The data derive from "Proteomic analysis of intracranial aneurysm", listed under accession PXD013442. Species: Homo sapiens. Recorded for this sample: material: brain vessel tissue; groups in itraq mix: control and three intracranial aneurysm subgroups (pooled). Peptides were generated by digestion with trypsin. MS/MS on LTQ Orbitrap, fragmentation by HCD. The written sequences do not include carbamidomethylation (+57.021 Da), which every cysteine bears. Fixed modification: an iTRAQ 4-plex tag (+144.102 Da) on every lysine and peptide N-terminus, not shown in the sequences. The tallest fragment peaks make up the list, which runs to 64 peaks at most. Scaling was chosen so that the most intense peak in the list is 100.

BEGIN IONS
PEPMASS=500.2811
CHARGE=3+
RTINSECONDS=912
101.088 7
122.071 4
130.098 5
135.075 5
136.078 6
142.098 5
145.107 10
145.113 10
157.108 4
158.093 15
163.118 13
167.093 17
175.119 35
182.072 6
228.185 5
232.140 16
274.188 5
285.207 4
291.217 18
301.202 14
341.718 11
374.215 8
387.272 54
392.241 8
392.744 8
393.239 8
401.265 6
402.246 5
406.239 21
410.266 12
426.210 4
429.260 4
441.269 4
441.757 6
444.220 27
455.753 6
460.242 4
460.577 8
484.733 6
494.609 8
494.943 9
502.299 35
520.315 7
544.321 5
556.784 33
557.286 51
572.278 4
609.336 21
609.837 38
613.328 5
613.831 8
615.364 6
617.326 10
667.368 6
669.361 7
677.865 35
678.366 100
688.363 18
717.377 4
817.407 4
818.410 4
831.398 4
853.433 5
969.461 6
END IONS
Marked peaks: 175.119 y1 +R, 274.188 y2 +V, 387.272 y3 +I, 502.299 y4 +D, 617.326 y5 +D, 688.363 y6 +A, 817.407 y7 +E, 609.336 y9++ +KQ, 341.718 b3++ +HKQ, 406.239 b4++ +E, 441.757 b5++ +A, 556.784 b7++ +DD, 613.328 b8++ +I, 157.108 y1-H2O, 158.093 y1-NH3, 494.609 precursor-NH3+++, 494.943 precursor-NH3+++ M+1, 613.831 b8++ M+1
Suggested sequence: HKQEADDIVR
Assignment confidence: 99%
Modifications: only the fixed ones | Elemental formula: C58[13C]6H107N19[15N]2O20 | Monoisotopic mass: 1497.8143 Da | Error: +4.8 ppm | Explained intensity: 36% | Bond coverage: 8 of 9 | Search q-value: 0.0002 | Source protein: Laminin subunit gamma-1 (LAMC1, P11047) | Residues: 1190-1199 | Order not shown by the fragments: K2-Q3